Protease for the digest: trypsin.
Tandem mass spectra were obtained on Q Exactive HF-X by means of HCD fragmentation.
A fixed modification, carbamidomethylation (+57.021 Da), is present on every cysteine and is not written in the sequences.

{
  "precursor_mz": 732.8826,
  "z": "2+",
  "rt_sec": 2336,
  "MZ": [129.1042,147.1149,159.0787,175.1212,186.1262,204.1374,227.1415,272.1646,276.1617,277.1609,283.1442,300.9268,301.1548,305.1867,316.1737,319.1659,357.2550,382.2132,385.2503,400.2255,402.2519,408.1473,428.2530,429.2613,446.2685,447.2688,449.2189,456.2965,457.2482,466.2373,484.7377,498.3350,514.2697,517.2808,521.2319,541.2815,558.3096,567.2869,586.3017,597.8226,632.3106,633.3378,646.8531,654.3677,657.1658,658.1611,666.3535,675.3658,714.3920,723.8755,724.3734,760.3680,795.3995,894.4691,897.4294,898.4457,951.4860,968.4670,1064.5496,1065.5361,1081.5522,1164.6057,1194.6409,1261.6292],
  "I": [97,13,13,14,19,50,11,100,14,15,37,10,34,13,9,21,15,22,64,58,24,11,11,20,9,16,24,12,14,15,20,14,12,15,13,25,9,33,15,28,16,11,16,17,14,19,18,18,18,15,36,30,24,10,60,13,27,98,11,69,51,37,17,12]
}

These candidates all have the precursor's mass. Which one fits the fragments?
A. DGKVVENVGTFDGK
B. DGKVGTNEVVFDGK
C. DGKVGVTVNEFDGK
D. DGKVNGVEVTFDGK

D, peptide DGKVNGVEVTFDGK.

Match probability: 0.99
Peak annotations: 147.11 -> y1 | 204.14 -> y2 | 319.17 -> y3 | 466.24 -> y4 | 567.29 -> y5 | 666.35 -> y6 | 795.40 -> y7 | 894.47 -> y8 | 951.49 -> y9 | 1065.54 -> y10 | 1164.61 -> y11 | 646.85 -> y12^2 | 675.37 -> y13^2 | 301.15 -> b3 | 400.23 -> b4 | 514.27 -> b5 | 1261.63 -> b12 | 129.10 -> y1-H2O | 186.13 -> y2-H2O | 283.14 -> b3-H2O | 382.21 -> b4-H2O | 723.88 -> parent-H2O^2 | 724.37 -> parent-NH3^2
Probable second peptide in the scan: SALLIAHQDDINR/2 at m/z 733.40, with 159.08 -> b2 | 175.12 -> y1 | 272.16 -> b3 | 385.25 -> b4 | 402.25 -> y3 | 498.34 -> b5 | 517.28 -> y4 | 632.31 -> y5 | 760.37 -> y6 | 897.43 -> y7 | 968.47 -> y8 | 1064.55 -> b10 | 1081.55 -> y9 | 1194.64 -> y10